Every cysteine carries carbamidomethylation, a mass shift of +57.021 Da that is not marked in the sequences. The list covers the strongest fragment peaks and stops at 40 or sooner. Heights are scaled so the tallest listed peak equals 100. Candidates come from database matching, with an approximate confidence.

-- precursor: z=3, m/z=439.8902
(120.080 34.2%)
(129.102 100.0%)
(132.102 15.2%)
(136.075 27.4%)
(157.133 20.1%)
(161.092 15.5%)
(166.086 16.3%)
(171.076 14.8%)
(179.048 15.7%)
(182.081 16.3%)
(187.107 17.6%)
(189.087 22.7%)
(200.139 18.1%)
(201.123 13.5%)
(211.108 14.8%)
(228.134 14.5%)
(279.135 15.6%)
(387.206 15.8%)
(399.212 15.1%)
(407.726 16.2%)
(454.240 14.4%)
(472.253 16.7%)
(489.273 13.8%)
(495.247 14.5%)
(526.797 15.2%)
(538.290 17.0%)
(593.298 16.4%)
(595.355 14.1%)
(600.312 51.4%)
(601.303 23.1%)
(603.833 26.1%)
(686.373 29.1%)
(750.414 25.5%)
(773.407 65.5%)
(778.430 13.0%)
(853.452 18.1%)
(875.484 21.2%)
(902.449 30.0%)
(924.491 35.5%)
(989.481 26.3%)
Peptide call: VQTSESGLRGHF
Confidence: confident, 99%
Next best: none
PTMs: none
Molecular formula: C56H88N18O19
Calculated mass: 1316.6473 Da
Precursor mass error: +1.1 ppm
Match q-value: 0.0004
Source protein: Heterogeneous nuclear ribonucleoprotein A0 (HNRNPA0, Q13151)
Location: 16-27
Species: Homo sapiens
Measured neutral mass: 1316.649 Da
Termini: one end was not made by the enzyme
What each peak is: 166.086 [y1], 686.373 [y6], 773.407 [y7], 387.206 [y7++], 902.449 [y8], 989.481 [y9], 495.247 [y9++], 228.134 [b2], 211.108 [b2-NH3], 200.139 [a2], 120.080 [imm. F]

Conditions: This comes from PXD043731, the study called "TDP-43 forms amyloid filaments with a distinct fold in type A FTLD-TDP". The sample originates from Homo sapiens. The protein sample was treated with chymotrypsin for digestion. The spectra come from Orbitrap Eclipse, and fragmentation was by HCD.